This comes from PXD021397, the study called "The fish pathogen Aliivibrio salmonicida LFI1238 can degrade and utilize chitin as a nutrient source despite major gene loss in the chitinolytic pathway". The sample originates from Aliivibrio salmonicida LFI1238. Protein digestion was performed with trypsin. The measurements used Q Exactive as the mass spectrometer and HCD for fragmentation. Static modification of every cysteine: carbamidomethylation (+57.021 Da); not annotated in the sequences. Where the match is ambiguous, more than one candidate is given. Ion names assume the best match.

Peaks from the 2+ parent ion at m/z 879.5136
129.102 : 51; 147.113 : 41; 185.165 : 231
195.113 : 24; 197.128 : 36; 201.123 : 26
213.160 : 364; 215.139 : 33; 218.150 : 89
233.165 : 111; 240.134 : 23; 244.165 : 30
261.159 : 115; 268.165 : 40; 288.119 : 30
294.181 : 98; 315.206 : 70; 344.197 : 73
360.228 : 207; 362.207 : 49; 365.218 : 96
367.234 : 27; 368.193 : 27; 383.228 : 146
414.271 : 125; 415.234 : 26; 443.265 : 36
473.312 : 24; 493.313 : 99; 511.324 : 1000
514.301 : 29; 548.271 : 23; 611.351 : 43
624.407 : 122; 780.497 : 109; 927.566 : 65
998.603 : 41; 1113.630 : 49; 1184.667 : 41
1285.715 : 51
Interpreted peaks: y1 147.113; y2 218.150; y4 414.271; y5 511.324; y6 624.407; y8 780.497; y9 927.566; y10 998.603; y11 1113.630; y12 1184.667; y13 1285.715; b2 213.160; b3 360.228; b4 473.312; y1-H2O 129.102; y2-NH3 201.123; a2 185.165; int(PP) 195.113; int(PV) 197.128; int(LT) 215.139; int(IF-CO) 233.165; int(IF) 261.159; int(PVA) 268.165; int(TAD) 288.119; int(PPV) 294.181; int(FLT-H2O) 344.197; int(FLT) 362.207; int(PPVA) 365.218; int(GVLP) 367.234
Best hit: VIFLTADAFGVLPPVAK - 0.99
Mods: none
Formula: C86H136N18O21
Mass error: -0.1 ppm
Explained intensity: 86%
Precursor neutral mass: 1757.013 Da
Order not fixed by the main ion series: V1-I2, G10-V11, P14-V15